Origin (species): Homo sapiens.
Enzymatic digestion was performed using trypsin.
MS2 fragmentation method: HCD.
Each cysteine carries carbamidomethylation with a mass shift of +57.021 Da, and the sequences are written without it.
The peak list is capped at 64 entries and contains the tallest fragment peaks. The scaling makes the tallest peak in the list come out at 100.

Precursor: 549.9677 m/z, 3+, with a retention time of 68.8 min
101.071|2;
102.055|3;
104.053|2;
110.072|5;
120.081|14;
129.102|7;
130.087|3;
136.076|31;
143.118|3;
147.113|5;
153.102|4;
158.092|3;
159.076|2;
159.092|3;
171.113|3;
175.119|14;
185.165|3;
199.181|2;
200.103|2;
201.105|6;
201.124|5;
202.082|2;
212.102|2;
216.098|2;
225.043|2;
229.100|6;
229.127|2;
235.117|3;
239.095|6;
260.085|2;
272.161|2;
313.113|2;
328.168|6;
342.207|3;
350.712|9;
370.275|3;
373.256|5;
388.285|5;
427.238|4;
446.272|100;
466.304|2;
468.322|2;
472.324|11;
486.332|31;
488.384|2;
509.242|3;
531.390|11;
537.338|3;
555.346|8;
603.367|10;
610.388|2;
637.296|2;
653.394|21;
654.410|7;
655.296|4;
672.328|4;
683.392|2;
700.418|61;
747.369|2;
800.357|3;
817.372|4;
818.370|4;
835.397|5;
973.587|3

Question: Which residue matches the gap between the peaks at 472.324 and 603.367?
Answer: The gap amounts to 131.043; the matching residue is methionine (M) at residue mass 131.040.

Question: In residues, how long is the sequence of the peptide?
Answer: 15 amino acid residues.

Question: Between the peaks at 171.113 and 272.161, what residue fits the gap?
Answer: The gap equals 101.048 and corresponds to threonine (T), which has a residue mass of 101.048.

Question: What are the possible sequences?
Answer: LGTAQSNYLPMVVVR 99%

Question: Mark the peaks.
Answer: [(175.119, "y1"), (373.256, "y3"), (472.324, "y4"), (603.367, "y5"), (700.418, "y6"), (350.712, "y6 2+"), (171.113, "b2"), (272.161, "b3"), (672.328, "b7"), (835.397, "b8"), (158.092, "y1-NH3"), (683.392, "y6-NH3"), (153.102, "b2-H2O"), (818.370, "b8-NH3"), (143.118, "a2"), (328.168, "internal-PMV"), (427.238, "internal-PMVV"), (101.071, "imm(Q)"), (104.053, "imm(M)"), (136.076, "imm(Y)")]

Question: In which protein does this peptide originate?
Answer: Peroxisomal acyl-coenzyme A oxidase 2 (ACOX2, Q99424), residues 283 to 297.

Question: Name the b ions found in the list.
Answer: b2, b3, b7 and b8.

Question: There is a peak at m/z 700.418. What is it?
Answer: The peak at m/z 700.418 is y6: the last 6 residues (PMVVVR), charge 1+.

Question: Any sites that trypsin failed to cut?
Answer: No site was missed.